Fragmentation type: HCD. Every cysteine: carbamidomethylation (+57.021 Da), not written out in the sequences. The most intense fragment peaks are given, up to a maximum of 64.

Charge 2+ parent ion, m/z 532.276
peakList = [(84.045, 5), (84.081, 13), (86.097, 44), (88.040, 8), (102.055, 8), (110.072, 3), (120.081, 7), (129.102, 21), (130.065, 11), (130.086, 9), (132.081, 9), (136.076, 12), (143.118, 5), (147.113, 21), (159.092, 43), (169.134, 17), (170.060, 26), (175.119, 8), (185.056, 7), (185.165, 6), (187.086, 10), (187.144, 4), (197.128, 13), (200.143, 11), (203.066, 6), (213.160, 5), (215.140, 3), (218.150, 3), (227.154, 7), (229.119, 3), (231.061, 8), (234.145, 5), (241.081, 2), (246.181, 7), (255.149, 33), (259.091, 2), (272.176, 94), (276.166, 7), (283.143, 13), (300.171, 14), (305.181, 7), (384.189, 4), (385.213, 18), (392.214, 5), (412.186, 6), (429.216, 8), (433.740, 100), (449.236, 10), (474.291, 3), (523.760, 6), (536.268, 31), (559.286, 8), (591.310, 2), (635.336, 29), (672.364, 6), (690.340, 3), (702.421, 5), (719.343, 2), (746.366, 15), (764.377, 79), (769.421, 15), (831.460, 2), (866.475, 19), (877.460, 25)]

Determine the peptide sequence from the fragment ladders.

The precursor sits at m/z 532.276 with charge 2+, so the neutral mass is 1062.537 Da.

y series, C-terminal residue first, counted from water plus a proton (19.018):
y1 147.113: +128.095 = K
y2 218.150: +71.037 = A
y3 305.181: +87.031 = S
y4 392.214: +87.033 = S
y5 449.236: +57.022 = G
y6 536.268: +87.032 = S
y7 635.336: +99.068 = V
y8 764.377: +129.041 = E
y9 877.460: +113.083 = L/I
How far from the last y ion to MH+? 186.08 = W

b series | from N-terminus | start H+ (1.007):
b2 300.171: +299.164 = possibly L/I + W
b3 429.216: +129.045 = E

The peptide that matches is WIEVSGSSAK, with a calculated mass of 1062.535 Da. Note that the steps do not separate L from I.

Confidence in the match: 0.99
Annotation:
y1 147.113
y2 218.150
y3 305.181
y4 392.214
y5 449.236
y6 536.268
y7 635.336
y8 764.377
y9 877.460
b2 300.171
b3 429.216
y1-H2O 129.102
y1-NH3 130.086
y8-H2O 746.366
a2 272.176
p-NH3^2+ 523.760
internal-EV 229.119
E-H2O immonium 84.045
K-NH3 immonium 84.081
L/I immonium 86.097
E immonium 102.055
W immonium 159.092